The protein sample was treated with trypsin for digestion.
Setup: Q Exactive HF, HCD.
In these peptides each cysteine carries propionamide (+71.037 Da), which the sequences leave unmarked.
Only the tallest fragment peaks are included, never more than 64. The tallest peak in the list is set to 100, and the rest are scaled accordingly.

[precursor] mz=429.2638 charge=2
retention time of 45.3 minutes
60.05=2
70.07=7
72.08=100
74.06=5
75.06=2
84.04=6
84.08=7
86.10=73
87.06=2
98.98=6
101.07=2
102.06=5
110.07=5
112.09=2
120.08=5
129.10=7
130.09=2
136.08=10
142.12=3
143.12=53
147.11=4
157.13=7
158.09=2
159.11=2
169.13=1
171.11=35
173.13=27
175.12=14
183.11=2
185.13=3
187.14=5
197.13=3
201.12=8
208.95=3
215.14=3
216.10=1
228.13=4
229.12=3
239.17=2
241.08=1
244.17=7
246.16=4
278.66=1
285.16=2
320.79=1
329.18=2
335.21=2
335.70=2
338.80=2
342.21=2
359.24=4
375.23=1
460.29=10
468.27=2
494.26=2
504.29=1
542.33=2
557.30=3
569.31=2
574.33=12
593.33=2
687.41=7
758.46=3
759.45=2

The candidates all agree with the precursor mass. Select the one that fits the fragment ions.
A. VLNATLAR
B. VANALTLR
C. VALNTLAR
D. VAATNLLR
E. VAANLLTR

Choice C (VALNTLAR). Matched b and y ion counts: 5 for A, 5 for B, 8 for C, 4 for D and 4 for E.

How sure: very high, 99%
Annotation: 72.08 -> imm(V), 86.10 -> imm(L/I), 143.12 -> a2, 171.11 -> b2, 175.12 -> y1, 574.33 -> y5, 460.29 -> y4, 157.13 -> internal AL-CO, 687.41 -> y6, 187.14 -> internal TL-CO, 74.06 -> imm(T), 359.24 -> y3, 228.13 -> internal LN, 246.16 -> y2, 758.46 -> y7, 215.14 -> internal TL, 185.13 -> internal AL, 557.30 -> y5-NH3, 197.13 -> internal TL-H2O, 329.18 -> internal LNT, 87.06 -> imm(N), 335.21 -> y6-H2O++, 158.09 -> y1-NH3, 112.09 -> imm(R-NH3), 335.70 -> y6-NH3++, 342.21 -> y3-NH3, 216.10 -> internal NT, 278.66 -> y5-H2O++